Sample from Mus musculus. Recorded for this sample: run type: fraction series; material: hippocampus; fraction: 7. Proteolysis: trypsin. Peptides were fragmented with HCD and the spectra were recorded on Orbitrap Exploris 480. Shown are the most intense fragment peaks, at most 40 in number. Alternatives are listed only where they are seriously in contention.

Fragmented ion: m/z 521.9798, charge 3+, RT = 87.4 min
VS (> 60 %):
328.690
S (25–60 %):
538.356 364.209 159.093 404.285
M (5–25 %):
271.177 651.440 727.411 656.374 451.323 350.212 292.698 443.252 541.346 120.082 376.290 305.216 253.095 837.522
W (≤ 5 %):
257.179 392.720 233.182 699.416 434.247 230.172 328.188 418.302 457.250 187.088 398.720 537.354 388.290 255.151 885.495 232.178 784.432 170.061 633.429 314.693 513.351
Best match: (tmtpro)-VHDAWLSK(tmtpro) (99%)
PTMs: a TMTpro tag on the N-terminus and a TMTpro tag on K8; Precursor mass error: +7.0 ppm; Intensity explained: 85%; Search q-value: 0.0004; Protein match: Dedicator of cytokinesis protein 11 (Dock11, A2AF47); Residues: 1335-1342; Species: Mus musculus; Precursor neutral mass: 1562.918 Da
What each peak is: 159.093 = immonium W; 253.095 = int HD; 271.177 = b2^2; 305.216 = tag ion; 328.690 = b3^2; 364.209 = b4^2; 376.290 = a1; 404.285 = b1; 451.323 = y1; 457.250 = b5^2; 513.351 = a2; 538.356 = y2; 541.346 = b2; 633.429 = y3-18; 651.440 = y3; 656.374 = b3; 699.416 = a4; 727.411 = b4; 837.522 = y4